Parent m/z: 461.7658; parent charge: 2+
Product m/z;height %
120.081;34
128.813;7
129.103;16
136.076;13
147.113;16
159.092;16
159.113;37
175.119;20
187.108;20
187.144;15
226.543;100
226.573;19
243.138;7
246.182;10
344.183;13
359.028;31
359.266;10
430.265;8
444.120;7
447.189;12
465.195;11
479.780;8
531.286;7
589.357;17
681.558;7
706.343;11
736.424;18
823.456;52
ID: VSFTELVK
Est. probability: 0.99
PTMs: none; Chemical formula: C43H71N9O13; Calculated mass: 921.5171 Da; Mass error: -0.1 ppm; Matched intensity: 47%; Bond coverage: 6 of 7; From protein: glutamine--fructose-6-phosphate transaminase (isomerizing) (FOMPIDRAFT_1025697, S8F1D6); Position in protein: 160-167; Precursor neutral mass: 921.517 Da
Fragment annotation:
imm. F	120.08
y1-H2O	129.10
y1	147.11
a2	159.11
b2	187.11
y2	246.18
internal TEL	344.18
y3	359.27
internal SFTE	465.20
y5	589.36
y6	736.42
y7	823.46

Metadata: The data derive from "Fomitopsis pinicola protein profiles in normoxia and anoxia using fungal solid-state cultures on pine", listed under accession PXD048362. Material from Fomitopsis pinicola was analysed. Digestion was done with trypsin. The measurements were made on Orbitrap Exploris 480.